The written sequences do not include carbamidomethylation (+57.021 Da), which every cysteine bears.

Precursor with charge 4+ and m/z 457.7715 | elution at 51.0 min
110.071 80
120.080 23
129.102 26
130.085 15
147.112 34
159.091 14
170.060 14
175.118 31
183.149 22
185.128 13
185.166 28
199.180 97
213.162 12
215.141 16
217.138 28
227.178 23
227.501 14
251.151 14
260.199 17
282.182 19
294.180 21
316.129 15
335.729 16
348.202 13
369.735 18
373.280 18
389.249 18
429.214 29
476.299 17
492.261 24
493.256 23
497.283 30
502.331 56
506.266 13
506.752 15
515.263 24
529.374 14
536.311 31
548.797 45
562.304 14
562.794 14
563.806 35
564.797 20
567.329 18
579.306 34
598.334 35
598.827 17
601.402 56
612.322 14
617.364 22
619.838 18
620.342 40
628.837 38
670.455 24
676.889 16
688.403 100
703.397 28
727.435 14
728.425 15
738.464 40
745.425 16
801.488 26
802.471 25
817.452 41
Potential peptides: {"KPLHLLDCIHVLLTR": "99%"}
Elemental formula: C83H142N24O20S
Matched intensity: 28%
Bond coverage: 10 of 14
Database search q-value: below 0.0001
From protein: Nuclear pore complex protein Nup155 (NUP155, A0A3Q1M9F3)
Order taken from the database: P2-L3, D7-I9, L13-T14
Ion assignments: immonium H at 110.071 | y1 at 175.118 | internal PLH at 348.202 | y6²⁺ at 369.735 | y3 at 389.249 | b4 at 476.299 | y12³⁺ at 497.283 | y4 at 502.331 | y9²⁺ at 563.806 | y14³⁺ at 567.329 | y5 at 601.402 | y10²⁺ at 620.342 | y11²⁺ at 676.889 | y6 at 738.464 | y12²⁺ at 745.425

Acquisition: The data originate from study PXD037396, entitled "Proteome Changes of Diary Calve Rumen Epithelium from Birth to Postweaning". Source species: Bos taurus. Proteins were proteolysed with trypsin. The peptide ions were fragmented by HCD; the mass spectrometer was Q Exactive HF.